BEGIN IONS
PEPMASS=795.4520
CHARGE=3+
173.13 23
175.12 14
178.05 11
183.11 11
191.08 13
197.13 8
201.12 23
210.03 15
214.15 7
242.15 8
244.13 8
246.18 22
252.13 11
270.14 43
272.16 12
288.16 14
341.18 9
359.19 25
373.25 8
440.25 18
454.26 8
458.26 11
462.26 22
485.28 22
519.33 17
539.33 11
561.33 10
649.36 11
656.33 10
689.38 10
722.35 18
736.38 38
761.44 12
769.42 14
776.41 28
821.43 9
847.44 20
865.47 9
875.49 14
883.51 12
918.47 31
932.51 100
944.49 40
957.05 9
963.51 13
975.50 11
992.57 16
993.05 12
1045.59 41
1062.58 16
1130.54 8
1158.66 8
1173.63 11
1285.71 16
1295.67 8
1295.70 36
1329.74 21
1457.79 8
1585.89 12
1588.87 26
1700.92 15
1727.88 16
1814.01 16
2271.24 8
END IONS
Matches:
  ISSIAVIDKQGNLLGNISVTDVK | almost certain
Elemental formula: C104H182N28O35
Share of listed intensity explained: 45%
Bonds covered: 18 of 22
From protein: Protein SDS24 (SDS24, P38314)
Location: 310-332
Taxon: Saccharomyces cerevisiae
Measured neutral mass: 2383.334 Da
Matched peaks: 246.18 (y2+) | 462.26 (y4+) | 561.33 (y5+) | 761.44 (y7+) | 875.49 (y8+) | 932.51 (y9+) | 1045.59 (y10+) | 1158.66 (y11+) | 1329.74 (y13+) | 1457.79 (y14+) | 1585.89 (y15+) | 1700.92 (y16+) | 1814.01 (y17+) | 957.05 (y18++) | 992.57 (y19++) | 2271.24 (y22+) | 201.12 (b2+) | 288.16 (b3+) | 272.16 (y5-H2O++) | 183.11 (b2-H2O+) | 270.14 (b3-H2O+) | 454.26 (b5-H2O+) | 173.13 (a2+) | 244.13 (internal DK) | 359.19 (internal SSIA)

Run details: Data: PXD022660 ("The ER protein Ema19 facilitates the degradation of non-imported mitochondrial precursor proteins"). The study's record names Chlamydomonas reinhardtii and Saccharomyces cerevisiae. The sample: material: cell lysate; medium: full medium with 2% glucose; extract: GFP-Trap co-immunoprecipitation, on-bead tryptic digest. Digestion: trypsin. Instrument | Q Exactive HF. Peaks come from MaxQuant's processed lists, in which most multiply charged fragments are given as 1+.